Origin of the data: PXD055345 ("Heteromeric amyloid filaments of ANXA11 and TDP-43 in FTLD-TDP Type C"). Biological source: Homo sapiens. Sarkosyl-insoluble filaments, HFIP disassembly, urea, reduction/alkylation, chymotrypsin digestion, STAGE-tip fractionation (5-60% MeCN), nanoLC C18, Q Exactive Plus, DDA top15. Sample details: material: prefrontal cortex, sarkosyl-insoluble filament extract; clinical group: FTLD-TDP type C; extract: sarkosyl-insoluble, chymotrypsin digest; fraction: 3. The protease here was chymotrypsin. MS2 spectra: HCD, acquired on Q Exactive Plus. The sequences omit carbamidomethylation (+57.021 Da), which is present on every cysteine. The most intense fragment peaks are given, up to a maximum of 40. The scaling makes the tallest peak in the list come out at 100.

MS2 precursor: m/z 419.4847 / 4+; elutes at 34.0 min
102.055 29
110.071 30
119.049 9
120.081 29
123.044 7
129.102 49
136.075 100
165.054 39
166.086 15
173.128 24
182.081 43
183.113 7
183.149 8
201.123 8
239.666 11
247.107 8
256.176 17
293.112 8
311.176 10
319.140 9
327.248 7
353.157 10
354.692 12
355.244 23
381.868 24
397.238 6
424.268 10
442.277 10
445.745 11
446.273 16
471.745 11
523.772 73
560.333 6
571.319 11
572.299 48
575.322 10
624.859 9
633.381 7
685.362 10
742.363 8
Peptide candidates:
1. RVVSEGGKPKVQVEY [0.99]
PTMs: none | Formula: C74H123N21O23 | Mass error: -0.2 ppm | Explained intensity: 40% | Cleavages seen: 6 of 14 | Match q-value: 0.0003 | Order not fixed by the main ion series: R1-V2, K8-E14
Peak annotations:
102.055 29 = imm. E
110.071 30 = unassigned
119.049 9 = unassigned
120.081 29 = b2-NH3^2
123.044 7 = unassigned
129.102 49 = unassigned
136.075 100 = imm. Y
165.054 39 = unassigned
166.086 15 = unassigned
173.128 24 = unassigned
182.081 43 = y1
183.113 7 = unassigned
183.149 8 = unassigned
201.123 8 = unassigned
239.666 11 = unassigned
247.107 8 = unassigned
256.176 17 = b2
293.112 8 = y2-H2O
311.176 10 = unassigned
319.140 9 = unassigned
327.248 7 = a3
353.157 10 = unassigned
354.692 12 = unassigned
355.244 23 = b3
381.868 24 = unassigned
397.238 6 = unassigned
424.268 10 = b4-H2O
442.277 10 = b4
445.745 11 = unassigned
446.273 16 = unassigned
471.745 11 = unassigned
523.772 73 = unassigned
560.333 6 = b11-H2O^2
571.319 11 = b5
572.299 48 = unassigned
575.322 10 = unassigned
624.859 9 = b12-NH3^2
633.381 7 = unassigned
685.362 10 = b7
742.363 8 = unassigned